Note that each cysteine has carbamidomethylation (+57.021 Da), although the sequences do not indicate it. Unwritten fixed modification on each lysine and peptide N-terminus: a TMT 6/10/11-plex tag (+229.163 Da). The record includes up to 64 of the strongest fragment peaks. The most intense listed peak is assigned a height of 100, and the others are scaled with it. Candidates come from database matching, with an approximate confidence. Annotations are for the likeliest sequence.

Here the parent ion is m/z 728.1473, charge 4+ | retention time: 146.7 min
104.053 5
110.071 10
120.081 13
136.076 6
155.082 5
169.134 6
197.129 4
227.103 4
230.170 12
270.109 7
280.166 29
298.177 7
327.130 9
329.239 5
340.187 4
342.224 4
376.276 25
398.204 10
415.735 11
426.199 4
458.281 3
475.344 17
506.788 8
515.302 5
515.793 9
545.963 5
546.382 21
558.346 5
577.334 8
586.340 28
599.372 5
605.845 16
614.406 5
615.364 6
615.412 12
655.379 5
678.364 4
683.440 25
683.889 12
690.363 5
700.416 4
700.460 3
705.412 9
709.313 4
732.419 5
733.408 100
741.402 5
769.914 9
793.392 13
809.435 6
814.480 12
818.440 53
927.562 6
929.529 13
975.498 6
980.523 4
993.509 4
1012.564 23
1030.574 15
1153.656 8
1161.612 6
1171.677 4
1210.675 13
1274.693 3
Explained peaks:
y1: 376.276
y2: 475.344
y3: 546.382
y4: 683.440
y4^2: 342.224
y5: 814.480
y6: 927.562
y8: 1153.656
y8^2: 577.334
y9: 1210.675
y9^2: 605.845
y10^2: 655.379
y11^2: 683.889
y12^2: 741.402
y13^2: 769.914
y14^2: 818.440
y14^3: 545.963
b1: 329.239
b2: 458.281
b3: 515.302
b4: 586.340
b5: 733.408
b7: 929.529
b8: 1030.574
b9: 1161.612
b10: 1274.693
y14-H2O^2: 809.435
b8-H2O: 1012.564
a4: 558.346
a5: 705.412
int(PG): 155.082
int(PV-CO): 169.134
int(PV): 197.129
int(PE): 227.103
int(PGD): 270.109
int(PVT-H2O): 280.166
int(PVT): 298.177
int(PGDG): 327.130
int(PEL): 340.187
int(PGDGV): 426.199
M immonium: 104.053
H immonium: 110.071
F immonium: 120.081
intact tag: 230.170
Sequence: VEGAFPVTMLPGDGVGPELMHAVK
How sure: 99%
Also possible: none found
Elemental formula: C126[13C]8H215N29[15N]2O36S2; Mass error: +0.2 ppm; Cleavages seen: 21 of 23; Protein match: Isocitrate dehydrogenase [NAD] subunit, mitochondrial (IDH3B, A0ABI7Z059); Location: 45-68

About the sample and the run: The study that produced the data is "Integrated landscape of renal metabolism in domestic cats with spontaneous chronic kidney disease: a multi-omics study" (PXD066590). Source species: Felis catus. Peptides were produced with trypsin as the protease. The instrument in this experiment was Orbitrap Fusion Lumos.